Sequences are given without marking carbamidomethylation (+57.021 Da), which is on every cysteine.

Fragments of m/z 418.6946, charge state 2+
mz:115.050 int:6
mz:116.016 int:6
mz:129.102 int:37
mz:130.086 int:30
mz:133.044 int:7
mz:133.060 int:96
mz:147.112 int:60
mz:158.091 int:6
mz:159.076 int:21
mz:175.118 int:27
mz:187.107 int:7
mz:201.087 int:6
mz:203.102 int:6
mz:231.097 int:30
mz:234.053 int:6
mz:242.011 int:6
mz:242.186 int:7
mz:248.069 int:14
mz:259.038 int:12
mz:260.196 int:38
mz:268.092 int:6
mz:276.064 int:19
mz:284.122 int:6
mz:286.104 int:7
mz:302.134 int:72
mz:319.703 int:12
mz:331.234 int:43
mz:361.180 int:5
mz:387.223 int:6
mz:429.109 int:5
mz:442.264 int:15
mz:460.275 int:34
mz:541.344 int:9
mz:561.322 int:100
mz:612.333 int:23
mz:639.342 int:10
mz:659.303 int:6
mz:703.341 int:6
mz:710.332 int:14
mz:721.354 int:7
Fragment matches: 147.112 -> y_1, 260.196 -> y_2, 331.234 -> y_3, 460.275 -> y_4, 561.322 -> y_5, 721.354 -> y_6, 361.180 -> y_6^2+, 276.064 -> b_2, 129.102 -> y_1-H2O, 130.086 -> y_1-NH3, 242.186 -> y_2-H2O, 442.264 -> y_4-H2O, 703.341 -> y_6-H2O, 248.069 -> a_2, 201.087 -> internal-EA, 203.102 -> internal-TE-CO, 231.097 -> internal-TE, 284.122 -> internal-TEA-H2O, 302.134 -> internal-TEA, 133.044 -> imm C(cam)
Proposed sequence: DCTEALK
Certainty: firm
Modifications: only the fixed ones
Elemental formula: C33H57N9O14S
Backbone bonds with an ion: 6 of 6
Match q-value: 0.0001
Precursor neutral mass: 835.375 Da
Order not fixed by the main ion series: none

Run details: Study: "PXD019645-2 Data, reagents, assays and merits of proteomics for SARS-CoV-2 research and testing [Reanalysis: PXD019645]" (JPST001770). The digestion used trypsin. Mass spectrometer used: Orbitrap Fusion Lumos.